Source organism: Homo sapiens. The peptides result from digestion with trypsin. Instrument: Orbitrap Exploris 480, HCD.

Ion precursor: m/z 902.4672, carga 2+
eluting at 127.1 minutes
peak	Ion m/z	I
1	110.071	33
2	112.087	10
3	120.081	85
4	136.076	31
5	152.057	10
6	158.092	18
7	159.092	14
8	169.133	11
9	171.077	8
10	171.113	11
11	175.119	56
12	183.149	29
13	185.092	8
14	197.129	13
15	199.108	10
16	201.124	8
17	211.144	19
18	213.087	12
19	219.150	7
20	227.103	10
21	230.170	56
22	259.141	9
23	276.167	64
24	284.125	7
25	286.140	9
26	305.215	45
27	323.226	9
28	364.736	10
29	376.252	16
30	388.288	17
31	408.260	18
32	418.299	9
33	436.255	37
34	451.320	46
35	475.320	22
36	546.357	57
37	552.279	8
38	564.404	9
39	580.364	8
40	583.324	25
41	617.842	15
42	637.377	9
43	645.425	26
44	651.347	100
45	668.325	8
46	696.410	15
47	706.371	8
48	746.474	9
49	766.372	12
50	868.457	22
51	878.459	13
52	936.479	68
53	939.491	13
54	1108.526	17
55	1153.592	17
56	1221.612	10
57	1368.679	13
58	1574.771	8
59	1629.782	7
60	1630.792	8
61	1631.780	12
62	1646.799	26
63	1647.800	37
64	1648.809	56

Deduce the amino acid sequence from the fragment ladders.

The 2+ precursor at m/z 902.4672 corresponds to a neutral mass of 1802.920 Da.

The y ions, taken from the C-terminus, build up from water plus a proton (19.018):
y1 175.119: +156.101 = R
y2 276.167: +101.048 = T
y4 552.279: +276.112 = a mass that would fit E + F
y5 651.347: +99.068 = V
y6 766.372: +115.025 = D
y8 936.479: +170.107 = a mass that would fit A + V, or G + L/I
y10 1108.526: +172.047 = a mass that would fit D + G
y11 1221.612: +113.086 = L/I
y12 1368.679: +147.067 = F
Interval from the last y ion to the full peptide (MH+): 435.25 = M with the terminal +304.21

b series, read from the N-terminus, beginning at a proton (1.007):
b1 436.255: +435.248 = M with the terminal +304.21
b2 583.324: +147.069 = F
b3 696.410: +113.086 = L/I
b5 868.457: +172.047 = a mass that would fit D + G
b6 939.491: +71.034 = A
b8 1153.592: +214.101 = a mass that would fit D + V

Given the precursor mass, the b ion at 939.491 and the y ion at 766.372 break bonds that are 99.07 apart: V

Sequence with mass gaps: (+304.21)-MFL[gap 172.047]AVDV[gap 276.112]TR. L is written for L/I.

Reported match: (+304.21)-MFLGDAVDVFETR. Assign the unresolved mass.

172.047: GD, 172.048 by calculation
276.112: FE, 276.111 by calculation
The whole peptide comes to 1802.920 Da, against 1802.920 measured.

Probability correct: 99%
Interpreted peaks:
175.119  y1+ +R
276.167  y2+ +T
552.279  y4+ +FE
651.347  y5+ +V
766.372  y6+ +D
936.479  y8+ +AV
1108.526  y10+ +GD
1221.612  y11+ +L
1368.679  y12+ +F
436.255  b1+ +(+304.21)-M
583.324  b2+ +F
696.410  b3+ +L
868.457  b5+ +GD
939.491  b6+ +A
1153.592  b8+ +VD
158.092  y1-NH3+
259.141  y2-NH3+
408.260  a1+
171.113  internal LG
286.140  internal LGD
112.087  immonium R-NH3
120.081  immonium F
305.215  cleaved tag